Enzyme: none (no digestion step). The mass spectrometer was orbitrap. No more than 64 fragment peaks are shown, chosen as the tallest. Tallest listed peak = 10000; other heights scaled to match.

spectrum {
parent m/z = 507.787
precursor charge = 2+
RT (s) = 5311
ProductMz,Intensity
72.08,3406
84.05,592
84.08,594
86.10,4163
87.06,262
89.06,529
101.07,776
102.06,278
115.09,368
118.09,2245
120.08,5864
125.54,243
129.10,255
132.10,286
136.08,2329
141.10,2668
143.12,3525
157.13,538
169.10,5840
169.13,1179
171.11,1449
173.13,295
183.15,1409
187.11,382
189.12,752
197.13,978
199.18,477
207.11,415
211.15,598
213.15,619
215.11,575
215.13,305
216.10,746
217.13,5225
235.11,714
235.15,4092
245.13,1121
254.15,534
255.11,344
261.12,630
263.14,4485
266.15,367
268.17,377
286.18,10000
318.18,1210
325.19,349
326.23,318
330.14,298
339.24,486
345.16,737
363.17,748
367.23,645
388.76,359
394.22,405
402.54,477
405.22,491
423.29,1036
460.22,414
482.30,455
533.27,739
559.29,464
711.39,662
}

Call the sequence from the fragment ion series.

Precursor m/z 507.787 at 2+ works out to 1013.559 Da neutral mass.

y series from the C-terminal end, starting value H2O + H+ (19.018):
y1 118.09: +99.07 = V
y2 189.12: +71.03 = A
y3 286.18: +97.06 = P
y5 482.30: +196.12 = a gap that fits P + V (order open)
Delta mass, final y ion to intact peptide (MH+): 532.27 = a stretch of undetermined residues

Reading the b ions from the N-terminus, with a proton (1.007) as the start:
b2 171.11: +170.10 = a gap that fits A + V, or G + L/I (order open)
b3 318.18: +147.07 = F
b4 405.22: +87.04 = S
b5 533.27: +128.05 = Q

What the steps support is <170.10>FSQ<196.12>PAV; they leave the rest open.

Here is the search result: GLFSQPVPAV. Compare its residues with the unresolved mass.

170.10: GL, 170.106 by calculation
196.12: PV, 196.121 by calculation
Total: 1013.555 Da calculated, 1013.559 Da from the precursor.

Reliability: high
Ions assigned: {"118.09": "y1", "189.12": "y2", "286.18": "y3", "482.30": "y5", "171.11": "b2", "318.18": "b3", "405.22": "b4", "533.27": "b5", "268.17": "y3-H2O", "367.23": "y4-H2O", "711.39": "b7-H2O", "143.12": "a2", "141.10": "PA-CO internal", "169.10": "PA internal", "169.13": "PV-CO internal", "197.13": "PV internal", "207.11": "FS-CO internal", "216.10": "SQ internal", "235.11": "FS internal", "325.19": "QPV internal", "345.16": "FSQ-H2O internal", "363.17": "FSQ internal", "460.22": "FSQP internal", "72.08": "imm(V)", "84.05": "imm(Q-NH3)", "86.10": "imm(L/I)", "101.07": "imm(Q)", "120.08": "imm(F)"}